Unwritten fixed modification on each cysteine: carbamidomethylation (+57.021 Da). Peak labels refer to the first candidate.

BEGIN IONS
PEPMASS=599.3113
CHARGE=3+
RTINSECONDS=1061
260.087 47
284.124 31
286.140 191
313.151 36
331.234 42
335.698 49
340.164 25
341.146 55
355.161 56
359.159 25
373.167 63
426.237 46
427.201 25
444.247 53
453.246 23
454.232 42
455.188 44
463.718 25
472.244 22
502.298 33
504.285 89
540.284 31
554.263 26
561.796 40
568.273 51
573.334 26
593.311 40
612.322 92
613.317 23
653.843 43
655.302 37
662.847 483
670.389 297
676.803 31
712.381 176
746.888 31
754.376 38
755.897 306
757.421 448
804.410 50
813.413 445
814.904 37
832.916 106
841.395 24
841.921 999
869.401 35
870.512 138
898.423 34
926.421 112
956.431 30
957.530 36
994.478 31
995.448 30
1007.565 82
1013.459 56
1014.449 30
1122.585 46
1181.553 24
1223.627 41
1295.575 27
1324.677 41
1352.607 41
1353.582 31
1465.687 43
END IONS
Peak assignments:
- y3 +IAK, 331.234
- y5 +GN, 502.298
- y6 +A, 573.334
- y7 +P, 670.389
- y7 2+, 335.698
- y8 +S, 757.421
- y9 +I, 870.512
- y10 +H, 1007.565
- y10 2+, 504.285
- y11 +D, 1122.585
- y11 2+, 561.796
- y12 +T, 1223.627
- y12 2+, 612.322
- y13 +T, 1324.677
- y13 2+, 662.847
- y14 2+ +V, 712.381
- y15 2+ +S, 755.897
- y16 2+ +D, 813.413
- y17 2+ +G, 841.921
- b3 +LGD, 286.140
- b4 +S, 373.167
- b5 +V, 472.244
- b9, 926.421
- b9 2+, 463.718
- b15, 1465.687
- y13-H2O 2+, 653.843
- y15-H2O 2+, 746.888
- y16-H2O 2+, 804.410
- y17-H2O 2+, 832.916
- b4-H2O, 355.161
- b5-H2O, 454.232
- a5, 444.247
- a9, 898.423
- prec-H2O 3+, 593.311
- internal GDS, 260.087
- internal SPAG, 313.151
- internal PAGN, 340.164
- internal GDSV, 359.159
- internal PAGNI, 453.246
- internal TTDH, 455.188
Proposed sequence: LGDSVTTDHISPAGNIAK
Match confidence: high
Modified residues: none
Matched intensity: 86%
Bonds covered: 14 of 17
Protein: Aconitate hydratase (acnA, Q1DCK3)
Location: 685-702
Organism: Myxococcus xanthus
Measured neutral mass: 1794.912 Da
Specificity: one end was not made by the enzyme
Order not fixed by the main ion series: G14-N15, I16-K18

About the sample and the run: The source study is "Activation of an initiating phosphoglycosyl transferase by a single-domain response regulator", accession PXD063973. The biological material was derived from Myxococcus xanthus DK 1622. Sample details: strain: DK1622 background; material: cells. Digested with trypsin. MS/MS on Orbitrap Exploris 480, fragmentation by HCD.